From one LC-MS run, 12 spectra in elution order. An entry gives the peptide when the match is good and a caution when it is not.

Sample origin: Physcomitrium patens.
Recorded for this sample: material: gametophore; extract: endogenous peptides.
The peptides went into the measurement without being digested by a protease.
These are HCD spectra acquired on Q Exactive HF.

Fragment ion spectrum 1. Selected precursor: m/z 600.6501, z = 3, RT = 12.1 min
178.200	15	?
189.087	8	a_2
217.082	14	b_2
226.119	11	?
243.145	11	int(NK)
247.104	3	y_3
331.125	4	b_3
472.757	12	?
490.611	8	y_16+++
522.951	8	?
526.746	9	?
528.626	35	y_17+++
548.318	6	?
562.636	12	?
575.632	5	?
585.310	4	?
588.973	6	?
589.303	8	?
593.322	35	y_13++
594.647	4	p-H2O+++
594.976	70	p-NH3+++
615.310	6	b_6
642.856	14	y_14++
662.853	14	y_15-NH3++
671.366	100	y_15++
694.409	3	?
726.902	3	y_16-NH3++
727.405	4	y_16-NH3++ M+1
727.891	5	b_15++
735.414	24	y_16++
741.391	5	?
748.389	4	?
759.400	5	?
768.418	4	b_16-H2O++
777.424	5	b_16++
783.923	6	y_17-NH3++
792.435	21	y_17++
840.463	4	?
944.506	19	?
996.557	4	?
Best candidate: SENKGVGGSGPRVTKVGGN (confidence 90%)
Intensity explained: 74%

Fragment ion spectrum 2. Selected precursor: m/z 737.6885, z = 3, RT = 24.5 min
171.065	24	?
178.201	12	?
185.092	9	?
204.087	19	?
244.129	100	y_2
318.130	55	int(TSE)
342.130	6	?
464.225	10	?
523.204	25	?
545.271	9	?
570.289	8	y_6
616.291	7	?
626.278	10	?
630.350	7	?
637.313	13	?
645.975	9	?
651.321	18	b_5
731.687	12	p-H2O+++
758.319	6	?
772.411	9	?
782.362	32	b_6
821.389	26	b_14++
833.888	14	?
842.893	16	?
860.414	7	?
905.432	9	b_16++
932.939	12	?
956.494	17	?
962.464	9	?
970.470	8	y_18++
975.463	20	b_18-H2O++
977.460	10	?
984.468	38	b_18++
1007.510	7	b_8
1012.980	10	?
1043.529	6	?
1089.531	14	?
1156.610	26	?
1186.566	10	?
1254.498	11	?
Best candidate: RDEHIMPKPTSEGYPAGTPQ (confidence 90%)
Intensity explained: 50%

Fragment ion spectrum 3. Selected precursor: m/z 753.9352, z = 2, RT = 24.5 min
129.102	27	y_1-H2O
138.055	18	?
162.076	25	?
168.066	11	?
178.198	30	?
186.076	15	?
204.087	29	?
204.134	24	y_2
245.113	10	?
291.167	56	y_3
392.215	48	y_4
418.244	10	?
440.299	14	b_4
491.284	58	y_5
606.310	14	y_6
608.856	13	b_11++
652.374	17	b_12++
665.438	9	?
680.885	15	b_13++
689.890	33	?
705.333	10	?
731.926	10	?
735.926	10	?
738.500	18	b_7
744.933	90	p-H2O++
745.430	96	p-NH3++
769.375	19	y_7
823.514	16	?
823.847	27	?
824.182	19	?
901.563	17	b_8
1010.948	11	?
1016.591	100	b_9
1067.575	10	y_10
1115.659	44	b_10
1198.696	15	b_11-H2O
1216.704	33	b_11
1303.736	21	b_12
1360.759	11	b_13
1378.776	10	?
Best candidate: VAIRGKIYDVTSGK (confidence 99%)
Intensity explained: 71%

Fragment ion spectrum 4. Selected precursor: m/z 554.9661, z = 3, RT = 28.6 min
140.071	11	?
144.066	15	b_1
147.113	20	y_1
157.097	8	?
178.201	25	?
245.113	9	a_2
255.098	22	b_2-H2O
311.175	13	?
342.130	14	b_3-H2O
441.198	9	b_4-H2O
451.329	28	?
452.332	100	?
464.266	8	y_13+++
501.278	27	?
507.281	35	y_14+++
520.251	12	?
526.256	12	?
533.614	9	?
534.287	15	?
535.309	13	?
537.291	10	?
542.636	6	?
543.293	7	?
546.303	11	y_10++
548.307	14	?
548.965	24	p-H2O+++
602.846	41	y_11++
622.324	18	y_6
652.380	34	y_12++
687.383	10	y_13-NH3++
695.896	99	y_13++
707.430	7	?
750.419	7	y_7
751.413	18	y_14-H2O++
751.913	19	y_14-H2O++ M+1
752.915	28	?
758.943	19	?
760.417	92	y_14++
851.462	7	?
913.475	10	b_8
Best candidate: (ac)-TESVLRGQKGMTSVK (confidence 99%)
Intensity explained: 58%

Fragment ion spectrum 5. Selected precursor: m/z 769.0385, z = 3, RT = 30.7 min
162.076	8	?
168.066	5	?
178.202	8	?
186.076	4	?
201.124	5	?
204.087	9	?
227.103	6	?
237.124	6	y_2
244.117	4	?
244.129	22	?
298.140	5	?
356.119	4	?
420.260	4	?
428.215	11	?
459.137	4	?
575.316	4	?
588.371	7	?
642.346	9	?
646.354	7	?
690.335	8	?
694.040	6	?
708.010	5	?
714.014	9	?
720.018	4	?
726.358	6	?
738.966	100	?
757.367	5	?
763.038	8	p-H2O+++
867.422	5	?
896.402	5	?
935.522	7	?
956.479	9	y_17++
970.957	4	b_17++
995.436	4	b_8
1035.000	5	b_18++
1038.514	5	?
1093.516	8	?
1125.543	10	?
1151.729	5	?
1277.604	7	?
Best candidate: (ac)-STYDQTKEMAGKKAEETKAF (confidence 60%)

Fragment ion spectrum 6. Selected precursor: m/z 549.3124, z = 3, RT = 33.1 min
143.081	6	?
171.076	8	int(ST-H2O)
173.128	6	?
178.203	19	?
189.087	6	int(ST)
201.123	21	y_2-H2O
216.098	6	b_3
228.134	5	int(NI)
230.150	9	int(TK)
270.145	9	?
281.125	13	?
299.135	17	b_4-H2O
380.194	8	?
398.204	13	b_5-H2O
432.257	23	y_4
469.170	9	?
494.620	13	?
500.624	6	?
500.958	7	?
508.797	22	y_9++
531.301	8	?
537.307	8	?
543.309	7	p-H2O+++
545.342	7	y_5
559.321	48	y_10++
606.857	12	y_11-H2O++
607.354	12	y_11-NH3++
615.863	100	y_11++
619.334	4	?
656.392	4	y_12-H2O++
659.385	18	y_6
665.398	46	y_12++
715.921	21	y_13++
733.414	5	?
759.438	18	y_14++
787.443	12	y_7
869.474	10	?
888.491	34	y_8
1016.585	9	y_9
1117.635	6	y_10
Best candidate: GASTVLTKTQNIGRIS (confidence 99%)
Intensity explained: 79%

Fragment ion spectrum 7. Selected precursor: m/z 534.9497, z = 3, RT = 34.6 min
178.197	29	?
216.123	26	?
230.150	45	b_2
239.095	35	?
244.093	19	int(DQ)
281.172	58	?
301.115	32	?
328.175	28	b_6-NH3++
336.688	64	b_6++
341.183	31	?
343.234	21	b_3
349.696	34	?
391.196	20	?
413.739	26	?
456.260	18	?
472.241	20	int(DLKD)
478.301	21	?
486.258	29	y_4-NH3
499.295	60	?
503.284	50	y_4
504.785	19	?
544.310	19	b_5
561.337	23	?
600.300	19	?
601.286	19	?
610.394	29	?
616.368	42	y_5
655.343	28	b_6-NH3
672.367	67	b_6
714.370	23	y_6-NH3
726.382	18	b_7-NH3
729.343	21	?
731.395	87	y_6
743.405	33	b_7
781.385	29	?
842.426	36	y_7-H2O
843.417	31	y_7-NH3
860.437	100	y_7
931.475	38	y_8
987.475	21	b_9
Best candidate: TKISNQAEDLKDQL (confidence 99%)
Intensity explained: 60%

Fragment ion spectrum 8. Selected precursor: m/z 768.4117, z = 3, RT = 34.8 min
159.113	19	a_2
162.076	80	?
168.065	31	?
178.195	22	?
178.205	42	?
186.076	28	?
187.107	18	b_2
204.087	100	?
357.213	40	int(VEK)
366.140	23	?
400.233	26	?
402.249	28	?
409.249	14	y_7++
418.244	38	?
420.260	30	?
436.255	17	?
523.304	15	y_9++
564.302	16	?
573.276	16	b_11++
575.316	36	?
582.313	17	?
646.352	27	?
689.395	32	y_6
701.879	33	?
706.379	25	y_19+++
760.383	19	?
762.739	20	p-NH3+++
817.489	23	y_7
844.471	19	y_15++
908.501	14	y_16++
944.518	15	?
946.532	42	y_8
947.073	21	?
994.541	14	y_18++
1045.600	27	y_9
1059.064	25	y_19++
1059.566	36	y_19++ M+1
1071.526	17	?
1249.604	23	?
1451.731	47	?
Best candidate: SVETAQKTDNALVEKSVNTIR (confidence 90%)
Intensity explained: 35%

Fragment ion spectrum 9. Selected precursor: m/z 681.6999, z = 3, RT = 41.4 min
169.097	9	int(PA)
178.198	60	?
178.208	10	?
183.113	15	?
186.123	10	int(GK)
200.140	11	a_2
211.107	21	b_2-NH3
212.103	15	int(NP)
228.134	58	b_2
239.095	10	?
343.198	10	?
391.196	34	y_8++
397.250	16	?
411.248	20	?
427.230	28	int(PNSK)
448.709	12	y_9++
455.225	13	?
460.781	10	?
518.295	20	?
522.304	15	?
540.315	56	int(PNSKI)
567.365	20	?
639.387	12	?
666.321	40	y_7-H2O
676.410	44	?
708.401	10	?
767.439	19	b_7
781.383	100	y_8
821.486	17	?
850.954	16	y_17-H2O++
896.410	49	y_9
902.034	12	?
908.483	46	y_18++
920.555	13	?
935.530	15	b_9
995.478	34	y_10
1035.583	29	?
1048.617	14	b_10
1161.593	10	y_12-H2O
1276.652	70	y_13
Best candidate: INPNSKIPAIVDPNGPDGKP (confidence 90%)
Intensity explained: 65%

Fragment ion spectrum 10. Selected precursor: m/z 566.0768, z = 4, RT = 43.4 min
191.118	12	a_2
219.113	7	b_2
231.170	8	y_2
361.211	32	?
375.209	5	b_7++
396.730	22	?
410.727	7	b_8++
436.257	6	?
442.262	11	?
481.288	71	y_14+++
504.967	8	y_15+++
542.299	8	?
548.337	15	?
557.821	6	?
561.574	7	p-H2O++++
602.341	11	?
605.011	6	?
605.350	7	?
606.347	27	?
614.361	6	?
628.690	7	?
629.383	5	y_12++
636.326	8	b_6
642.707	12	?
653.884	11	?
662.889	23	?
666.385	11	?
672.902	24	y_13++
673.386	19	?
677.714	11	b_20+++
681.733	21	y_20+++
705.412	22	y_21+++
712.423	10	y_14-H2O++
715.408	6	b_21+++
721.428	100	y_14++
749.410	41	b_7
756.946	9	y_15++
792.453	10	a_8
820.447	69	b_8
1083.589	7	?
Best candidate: FAGRFGLAPSANRKSTAGLKLV (confidence 90%)
Intensity explained: 65%

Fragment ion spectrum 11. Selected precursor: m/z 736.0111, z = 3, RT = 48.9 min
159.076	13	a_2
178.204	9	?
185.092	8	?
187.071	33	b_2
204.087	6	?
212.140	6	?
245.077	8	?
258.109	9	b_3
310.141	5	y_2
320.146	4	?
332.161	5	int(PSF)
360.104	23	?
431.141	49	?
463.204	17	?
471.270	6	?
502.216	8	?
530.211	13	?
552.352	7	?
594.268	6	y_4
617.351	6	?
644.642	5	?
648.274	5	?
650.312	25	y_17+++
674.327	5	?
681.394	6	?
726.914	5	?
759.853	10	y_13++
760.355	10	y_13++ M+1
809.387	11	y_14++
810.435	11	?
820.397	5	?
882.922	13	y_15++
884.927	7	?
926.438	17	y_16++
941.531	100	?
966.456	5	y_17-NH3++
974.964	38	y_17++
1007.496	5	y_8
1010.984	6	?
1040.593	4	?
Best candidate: DAAPSFVADSTHGKIDFHQY (confidence 90%)
Intensity explained: 38%

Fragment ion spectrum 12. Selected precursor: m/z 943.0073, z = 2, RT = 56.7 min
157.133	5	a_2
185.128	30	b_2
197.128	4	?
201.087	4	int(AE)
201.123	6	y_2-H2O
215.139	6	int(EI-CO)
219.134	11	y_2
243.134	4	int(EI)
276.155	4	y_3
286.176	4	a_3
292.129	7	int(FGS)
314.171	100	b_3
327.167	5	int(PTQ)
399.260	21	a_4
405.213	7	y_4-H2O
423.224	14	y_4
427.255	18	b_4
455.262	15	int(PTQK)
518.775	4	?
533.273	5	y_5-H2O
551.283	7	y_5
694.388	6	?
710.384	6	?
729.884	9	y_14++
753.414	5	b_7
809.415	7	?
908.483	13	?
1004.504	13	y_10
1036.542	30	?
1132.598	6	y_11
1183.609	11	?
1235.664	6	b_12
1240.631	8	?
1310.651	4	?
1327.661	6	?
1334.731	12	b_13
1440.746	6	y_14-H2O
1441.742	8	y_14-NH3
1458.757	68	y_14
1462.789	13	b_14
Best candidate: IAEIPTQKPAADVQFGSL (confidence 99%)
Intensity explained: 81%